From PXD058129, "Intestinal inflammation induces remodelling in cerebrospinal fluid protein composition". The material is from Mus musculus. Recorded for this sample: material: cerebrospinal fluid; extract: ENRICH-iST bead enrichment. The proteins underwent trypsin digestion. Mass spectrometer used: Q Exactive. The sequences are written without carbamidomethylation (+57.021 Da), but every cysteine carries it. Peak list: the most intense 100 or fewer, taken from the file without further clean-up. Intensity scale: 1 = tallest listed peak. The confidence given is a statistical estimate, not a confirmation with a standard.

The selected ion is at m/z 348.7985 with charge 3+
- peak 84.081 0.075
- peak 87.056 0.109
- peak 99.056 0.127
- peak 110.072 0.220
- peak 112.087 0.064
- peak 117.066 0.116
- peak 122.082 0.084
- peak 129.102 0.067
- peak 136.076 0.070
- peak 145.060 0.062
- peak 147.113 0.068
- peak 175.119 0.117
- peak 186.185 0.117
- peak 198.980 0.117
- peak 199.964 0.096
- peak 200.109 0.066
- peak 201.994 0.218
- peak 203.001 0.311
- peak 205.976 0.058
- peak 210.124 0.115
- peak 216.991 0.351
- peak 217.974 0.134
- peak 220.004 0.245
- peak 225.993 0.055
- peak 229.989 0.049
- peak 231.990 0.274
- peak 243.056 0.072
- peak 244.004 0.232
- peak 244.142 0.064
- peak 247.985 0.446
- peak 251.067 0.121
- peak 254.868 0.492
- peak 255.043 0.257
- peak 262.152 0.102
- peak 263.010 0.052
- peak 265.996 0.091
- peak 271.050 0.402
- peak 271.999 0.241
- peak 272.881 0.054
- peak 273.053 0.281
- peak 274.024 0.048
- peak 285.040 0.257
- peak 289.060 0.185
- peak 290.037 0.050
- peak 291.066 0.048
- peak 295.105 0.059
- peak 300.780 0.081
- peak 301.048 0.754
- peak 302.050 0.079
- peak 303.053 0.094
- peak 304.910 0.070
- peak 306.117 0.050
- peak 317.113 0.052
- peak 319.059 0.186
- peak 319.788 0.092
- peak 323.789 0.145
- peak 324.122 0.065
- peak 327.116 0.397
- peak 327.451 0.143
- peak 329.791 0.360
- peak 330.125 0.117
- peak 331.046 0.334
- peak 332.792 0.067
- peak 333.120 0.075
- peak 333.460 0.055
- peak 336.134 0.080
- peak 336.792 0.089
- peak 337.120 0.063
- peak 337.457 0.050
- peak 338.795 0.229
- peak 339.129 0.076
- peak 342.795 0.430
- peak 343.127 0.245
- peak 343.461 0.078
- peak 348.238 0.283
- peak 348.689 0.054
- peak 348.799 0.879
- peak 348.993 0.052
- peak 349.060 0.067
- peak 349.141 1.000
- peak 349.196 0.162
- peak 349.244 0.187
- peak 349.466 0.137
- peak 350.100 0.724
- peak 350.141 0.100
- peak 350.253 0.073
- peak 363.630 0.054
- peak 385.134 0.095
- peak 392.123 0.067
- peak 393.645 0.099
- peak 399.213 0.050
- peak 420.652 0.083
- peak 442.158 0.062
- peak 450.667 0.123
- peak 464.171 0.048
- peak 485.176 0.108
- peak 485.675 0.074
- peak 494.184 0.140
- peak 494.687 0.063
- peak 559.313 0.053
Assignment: GSNDAYHSR + a calcium ion in place of two protons (+37.947 Da) (site open) (confidence 50%)
Precursor neutral mass: 1043.374 Da
Interpreted peaks:
348.799	prec+++
342.795	prec-H2O+++
329.791	y8+++
343.127	prec-H2O+++ isotope
110.072	immonium H
494.184	y8++
450.667	y7++
175.119	y1+
330.125	y8+++ isotope
117.066	a2+
87.056	immonium N
485.176	y8-H2O++
262.152	y2+
393.645	y6++
385.134	y6-NH3++
300.780	y7+++
343.461	prec-H2O+++ 2nd isotope
485.675	y8-H2O++ isotope
136.076	immonium Y
392.123	b7++
200.109	y3++
112.087	immonium R-NH3
244.142	y2-H2O+
494.687	y8++ isotope
442.158	y7-NH3++
145.060	b2+
399.213	y3+